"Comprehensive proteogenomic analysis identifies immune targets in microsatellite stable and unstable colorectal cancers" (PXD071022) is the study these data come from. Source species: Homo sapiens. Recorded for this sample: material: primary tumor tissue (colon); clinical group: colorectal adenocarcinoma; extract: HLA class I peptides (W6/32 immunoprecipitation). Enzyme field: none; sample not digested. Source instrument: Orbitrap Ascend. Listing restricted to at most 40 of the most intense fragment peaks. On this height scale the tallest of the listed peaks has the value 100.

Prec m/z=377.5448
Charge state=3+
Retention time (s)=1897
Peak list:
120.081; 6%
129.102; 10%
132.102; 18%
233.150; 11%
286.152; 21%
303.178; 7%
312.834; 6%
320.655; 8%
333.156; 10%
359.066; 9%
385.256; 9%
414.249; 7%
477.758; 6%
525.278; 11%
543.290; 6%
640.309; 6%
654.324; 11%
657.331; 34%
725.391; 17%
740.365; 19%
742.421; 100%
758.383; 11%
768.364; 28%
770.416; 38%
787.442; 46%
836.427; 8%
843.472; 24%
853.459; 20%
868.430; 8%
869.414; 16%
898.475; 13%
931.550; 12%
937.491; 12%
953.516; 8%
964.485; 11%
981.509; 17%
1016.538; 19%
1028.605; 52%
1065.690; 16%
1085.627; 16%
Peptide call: REKENIQTL
Reliability: near certain, 99%
Chemical formula: C47H83N15O17
Calculated monoisotopic mass: 1129.6091 Da
Intensity explained: 41%
Bond coverage: 7 of 8
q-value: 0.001
Source protein: Ankycorbin (RAI14, Q9P0K7)
Position in protein: 833-841
Observed mass: 1129.613 Da
Order not fixed by the main ion series: R1-E2
Fragment ions: y1 = 132.102, y2 = 233.150, b2 = 286.152, b5-17^2 = 320.655, b3 = 414.249, b4-18 = 525.278, b4 = 543.290, b5-17 = 640.309, b5 = 657.331, a6 = 742.421, b6 = 770.416, b7 = 898.475, b8-18 = 981.509